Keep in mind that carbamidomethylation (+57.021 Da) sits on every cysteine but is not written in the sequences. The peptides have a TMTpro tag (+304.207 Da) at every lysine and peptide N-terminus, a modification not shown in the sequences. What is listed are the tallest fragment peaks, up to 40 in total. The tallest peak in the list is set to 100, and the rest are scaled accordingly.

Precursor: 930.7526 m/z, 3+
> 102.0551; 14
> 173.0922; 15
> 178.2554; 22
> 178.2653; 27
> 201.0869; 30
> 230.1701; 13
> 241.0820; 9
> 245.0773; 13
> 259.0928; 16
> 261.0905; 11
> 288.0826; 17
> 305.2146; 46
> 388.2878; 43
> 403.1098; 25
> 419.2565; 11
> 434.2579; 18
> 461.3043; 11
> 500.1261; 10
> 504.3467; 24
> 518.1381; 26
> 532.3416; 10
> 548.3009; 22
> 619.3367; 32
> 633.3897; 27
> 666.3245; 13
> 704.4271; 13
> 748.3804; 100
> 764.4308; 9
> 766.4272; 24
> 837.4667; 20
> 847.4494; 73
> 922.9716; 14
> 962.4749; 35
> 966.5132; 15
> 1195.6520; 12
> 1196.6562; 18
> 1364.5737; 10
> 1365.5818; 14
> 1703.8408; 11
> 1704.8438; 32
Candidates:
1. ENAEVDGDDDAEEMEAKAED - almost certain, 99%
Theoretical neutral mass: 2789.2318 Da
Bonds covered: 10 of 19
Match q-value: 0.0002
Source protein: Eukaryotic translation initiation factor 2 subunit 1 (Eif2s1, Q6ZWX6)
Protein positions: 296-315
Neutral mass: 2789.236 Da
Labelled peaks: 102.0551 [imm E]; 245.0773 [y2-H2O]; 288.0826 [internal DGD]; 305.2146 [cleaved tag]; 403.1098 [internal DGDD]; 434.2579 [b1]; 548.3009 [b2]; 619.3367 [b3]; 633.3897 [internal EAK]; 704.4271 [internal EAKA]; 748.3804 [b4]; 764.4308 [internal MEAK]; 766.4272 [y4]; 837.4667 [y5]; 847.4494 [b5]; 962.4749 [b6]; 966.5132 [y6]; 1364.5737 [b10]; 1365.5818 [b10 isotope]

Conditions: The biological material was derived from Mus musculus. The sample: material: heart. The enzyme used for digestion was trypsin. Precursors were fragmented using HCD; instrument: Orbitrap Fusion Lumos.